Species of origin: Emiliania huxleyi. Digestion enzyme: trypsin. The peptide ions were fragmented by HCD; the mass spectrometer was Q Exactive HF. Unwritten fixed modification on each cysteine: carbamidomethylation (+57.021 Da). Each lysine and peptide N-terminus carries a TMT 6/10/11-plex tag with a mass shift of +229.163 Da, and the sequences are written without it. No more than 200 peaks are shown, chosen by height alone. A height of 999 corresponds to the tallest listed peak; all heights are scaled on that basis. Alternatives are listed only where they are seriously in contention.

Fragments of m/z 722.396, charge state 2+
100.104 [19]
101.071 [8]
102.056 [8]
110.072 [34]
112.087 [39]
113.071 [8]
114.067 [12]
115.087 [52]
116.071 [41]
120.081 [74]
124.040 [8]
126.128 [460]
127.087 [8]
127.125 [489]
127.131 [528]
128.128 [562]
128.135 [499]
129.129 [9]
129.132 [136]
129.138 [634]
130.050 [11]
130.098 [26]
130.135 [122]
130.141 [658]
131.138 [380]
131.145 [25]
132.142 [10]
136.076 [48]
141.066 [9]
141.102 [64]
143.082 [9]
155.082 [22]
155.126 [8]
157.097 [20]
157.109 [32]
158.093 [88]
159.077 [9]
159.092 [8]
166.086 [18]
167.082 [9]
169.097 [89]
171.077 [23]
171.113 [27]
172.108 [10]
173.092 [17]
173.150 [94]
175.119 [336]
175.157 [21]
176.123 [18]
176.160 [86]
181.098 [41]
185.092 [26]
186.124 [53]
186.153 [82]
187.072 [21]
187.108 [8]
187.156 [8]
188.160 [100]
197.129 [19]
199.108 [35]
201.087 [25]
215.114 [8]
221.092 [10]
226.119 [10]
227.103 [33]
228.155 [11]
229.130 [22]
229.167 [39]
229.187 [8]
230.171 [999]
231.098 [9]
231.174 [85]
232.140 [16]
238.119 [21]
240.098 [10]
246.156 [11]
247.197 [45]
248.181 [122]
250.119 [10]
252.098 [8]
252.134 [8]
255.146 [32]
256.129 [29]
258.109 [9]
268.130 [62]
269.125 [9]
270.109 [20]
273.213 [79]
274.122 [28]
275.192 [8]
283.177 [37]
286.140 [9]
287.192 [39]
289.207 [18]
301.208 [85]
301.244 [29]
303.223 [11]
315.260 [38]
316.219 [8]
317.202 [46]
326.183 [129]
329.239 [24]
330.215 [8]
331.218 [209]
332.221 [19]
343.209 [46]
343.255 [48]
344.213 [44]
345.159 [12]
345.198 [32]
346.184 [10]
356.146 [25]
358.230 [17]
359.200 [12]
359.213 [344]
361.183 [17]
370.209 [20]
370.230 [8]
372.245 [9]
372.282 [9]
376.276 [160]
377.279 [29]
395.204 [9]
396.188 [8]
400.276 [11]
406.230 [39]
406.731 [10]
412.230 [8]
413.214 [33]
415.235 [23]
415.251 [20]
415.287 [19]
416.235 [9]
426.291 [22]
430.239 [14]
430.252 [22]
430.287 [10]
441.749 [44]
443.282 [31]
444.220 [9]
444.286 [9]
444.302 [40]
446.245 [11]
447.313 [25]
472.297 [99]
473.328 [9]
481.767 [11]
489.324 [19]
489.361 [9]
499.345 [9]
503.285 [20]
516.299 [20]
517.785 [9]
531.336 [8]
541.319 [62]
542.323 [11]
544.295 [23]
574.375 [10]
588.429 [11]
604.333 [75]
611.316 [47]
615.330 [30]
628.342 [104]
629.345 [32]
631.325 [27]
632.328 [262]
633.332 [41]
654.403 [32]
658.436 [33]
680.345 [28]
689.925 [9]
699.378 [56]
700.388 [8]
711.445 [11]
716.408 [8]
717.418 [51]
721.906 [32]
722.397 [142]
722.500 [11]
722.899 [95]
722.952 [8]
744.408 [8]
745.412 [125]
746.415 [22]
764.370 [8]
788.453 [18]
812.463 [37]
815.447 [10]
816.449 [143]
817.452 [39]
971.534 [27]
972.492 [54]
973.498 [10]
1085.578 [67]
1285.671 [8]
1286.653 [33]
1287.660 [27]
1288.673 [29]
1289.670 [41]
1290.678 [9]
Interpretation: ELCLAPTSPAR, probability 99%
Chemical formula: C59[13C]4H107N16[15N]O19S | Monoisotopic mass: 1442.7754 Da | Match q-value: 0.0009 | Protein: Homoserine dehydrogenase (EMIHUDRAFT_420567, R1DL14) | Taxon: Emiliania huxleyi | Residues the ladder does not order: P6-T7
Peak assignments:
102.056 → Imm-E
112.087 → Imm-R-17
126.128 → reporter
127.125 → reporter
127.131 → reporter
128.128 → reporter
128.135 → reporter
129.129 → reporter
129.132 → reporter
129.138 → reporter
130.135 → reporter
130.141 → reporter
131.138 → reporter
131.145 → reporter
132.142 → reporter 13C
157.109 → y1-18
158.093 → y1-17
175.119 → y1
176.123 → y1 13C
229.130 → y2-17
230.171 → whole tag
231.174 → whole tag 13C
238.119 → int(SPA-18)
246.156 → y2
256.129 → int(SPA)
268.130 → int(PTS-18)
286.140 → int(PTS)
326.183 → y3-17
331.218 → a1
332.221 → a1 13C
343.209 → y3
345.159 → int(CLA)
359.213 → b1
412.230 → y4-18
413.214 → y4-17
430.239 → y4
444.302 → a2
472.297 → b2
604.333 → a3
611.316 → y6-17
628.342 → y6
629.345 → y6 13C
632.328 → b3
633.332 → b3 13C
699.378 → y7
700.388 → y7 13C
717.418 → a4
722.397 → p^2
722.899 → p^2 13C
745.412 → b4
746.415 → b4 13C
788.453 → a5
812.463 → y8
816.449 → b5
817.452 → b5 13C
972.492 → y9
973.498 → y9 13C
1085.578 → y10